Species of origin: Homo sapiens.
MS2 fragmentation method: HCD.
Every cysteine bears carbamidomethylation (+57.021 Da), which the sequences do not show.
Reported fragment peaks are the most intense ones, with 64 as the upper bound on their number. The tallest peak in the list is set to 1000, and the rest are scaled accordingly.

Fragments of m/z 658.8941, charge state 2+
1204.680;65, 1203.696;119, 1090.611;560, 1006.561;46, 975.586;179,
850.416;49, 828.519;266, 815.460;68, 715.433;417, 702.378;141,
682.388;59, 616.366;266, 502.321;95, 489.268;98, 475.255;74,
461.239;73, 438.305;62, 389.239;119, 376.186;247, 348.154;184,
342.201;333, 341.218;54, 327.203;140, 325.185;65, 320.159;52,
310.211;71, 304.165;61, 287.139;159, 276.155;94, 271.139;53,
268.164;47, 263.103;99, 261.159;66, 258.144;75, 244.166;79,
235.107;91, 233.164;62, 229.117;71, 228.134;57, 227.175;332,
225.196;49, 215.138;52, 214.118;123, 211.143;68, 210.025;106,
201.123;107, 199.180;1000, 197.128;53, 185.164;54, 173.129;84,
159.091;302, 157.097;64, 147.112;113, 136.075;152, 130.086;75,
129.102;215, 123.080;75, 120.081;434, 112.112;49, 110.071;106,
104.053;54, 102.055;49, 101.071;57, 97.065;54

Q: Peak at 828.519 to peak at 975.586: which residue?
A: Here the gap is 147.067, a match for phenylalanine (F) with its residue mass of 147.068.

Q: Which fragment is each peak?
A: 147.112 -> y1, 276.155 -> y2, 389.239 -> y3, 502.321 -> y4, 616.366 -> y5, 715.433 -> y6, 828.519 -> y7, 975.586 -> y8, 1090.611 -> y9, 1203.696 -> y10, 227.175 -> b2, 342.201 -> b3, 489.268 -> b4, 815.460 -> b7, 129.102 -> y1-H2O, 130.086 -> y1-NH3, 258.144 -> y2-H2O, 199.180 -> a2, 201.123 -> int. LD-CO, 214.118 -> int. VN, 228.134 -> int. NL, 229.117 -> int. LD, 233.164 -> int. FL-CO, 235.107 -> int. DF-CO, 261.159 -> int. FL, 263.103 -> int. DF, 327.203 -> int. LVN, 341.218 -> int. NLL, 376.186 -> int. LDF, 475.255 -> int. DFLV, 102.055 -> imm. E, 120.081 -> imm. F

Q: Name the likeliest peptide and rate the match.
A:
1. ILDFLVNLLEK 0.99

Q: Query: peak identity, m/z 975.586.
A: m/z 975.586 is identified as y8, representing the last 8 residues (FLVNLLEK), charge 1+.

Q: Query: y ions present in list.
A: y1, y2, y3, y4, y5, y6, y7, y8, y9 and y10.